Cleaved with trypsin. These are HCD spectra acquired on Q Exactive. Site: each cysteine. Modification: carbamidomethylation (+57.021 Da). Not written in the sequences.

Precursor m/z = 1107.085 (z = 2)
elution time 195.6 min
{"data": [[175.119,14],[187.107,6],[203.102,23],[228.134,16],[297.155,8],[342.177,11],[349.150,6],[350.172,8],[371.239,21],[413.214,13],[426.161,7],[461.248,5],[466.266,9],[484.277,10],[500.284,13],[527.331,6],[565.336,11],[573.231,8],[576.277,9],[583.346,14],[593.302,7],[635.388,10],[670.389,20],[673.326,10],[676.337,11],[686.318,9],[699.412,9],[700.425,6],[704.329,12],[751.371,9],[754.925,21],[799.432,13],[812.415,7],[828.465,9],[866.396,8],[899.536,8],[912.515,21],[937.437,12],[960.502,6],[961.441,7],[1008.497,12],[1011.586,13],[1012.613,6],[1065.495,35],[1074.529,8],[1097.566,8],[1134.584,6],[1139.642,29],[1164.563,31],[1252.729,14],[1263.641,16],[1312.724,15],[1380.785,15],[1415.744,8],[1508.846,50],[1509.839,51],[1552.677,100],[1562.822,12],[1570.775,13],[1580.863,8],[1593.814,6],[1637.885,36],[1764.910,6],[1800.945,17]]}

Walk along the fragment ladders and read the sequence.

The precursor at m/z 1107.085 with charge 2+ has a neutral mass of 2212.155 Da.

y series from the C-terminal end, starting value H2O + H+ (19.018):
y1 175.119: +156.101 = R
y3 371.239: +196.120 = maybe P + V; order not shown
y4 500.284: +129.045 = E
y6 670.389: +170.105 = maybe A + V, or G + L/I; order not shown
y7 799.432: +129.043 = E
y8 912.515: +113.083 = L/I
y9 1011.586: +99.071 = V
y10 1139.642: +128.056 = Q
y11 1252.729: +113.087 = L/I
y12 1380.785: +128.056 = Q
y13 1509.839: +129.054 = E
y14 1580.863: +71.024 = A
y15 1637.885: +57.022 = G
y16 1800.945: +163.060 = Y
Going from the last y ion to the whole peptide (MH+): 412.22 = a stretch that the mass alone does not identify

b ladder, starting at 1.007 for a proton, read from the N-terminus:
b2 228.134: +227.127 = maybe A + R, or L/I + N, or Q + V; order not shown
b3 342.177: +114.043 = N
b4 413.214: +71.037 = A
b5 576.277: +163.063 = Y
b(n) 704.329: +128.052 = maybe Q, or A + G; order not shown
b(n) 961.441: +257.112 = maybe A + W, or E + Q; order not shown
b(n) 1074.529: +113.088 = L/I

Combined: <gap 227.127>NAYGAEQLQVLE<gap 170.105>E<gap 196.120>R. These steps give only the mass of each gap. L is written for L/I.

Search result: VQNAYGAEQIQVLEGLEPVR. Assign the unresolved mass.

VQ accounts for the 227.127 gap (calc. 227.127).
GL accounts for the 170.105 gap (calc. 170.106).
PV accounts for the 196.120 gap (calc. 196.121).
Whole peptide: calculated 2212.149 Da, measured 2212.155.

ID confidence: 99%
Ions assigned:
m/z 175.12: y1 +R
m/z 371.24: y3 +PV
m/z 500.28: y4 +E
m/z 670.39: y6 +GL
m/z 799.43: y7 +E
m/z 912.52: y8 +L
m/z 1011.59: y9 +V
m/z 1139.64: y10 +Q
m/z 1252.73: y11 +I
m/z 1380.79: y12 +Q
m/z 1509.84: y13 +E
m/z 1580.86: y14 +A
m/z 1637.89: y15 +G
m/z 1800.95: y16 +Y
m/z 228.13: b2 +VQ
m/z 342.18: b3 +N
m/z 413.21: b4 +A
m/z 576.28: b5 +Y
m/z 704.33: b7 +GA
m/z 961.44: b9 +EQ
m/z 1074.53: b10 +I
m/z 676.34: a7
m/z 349.15: int NAY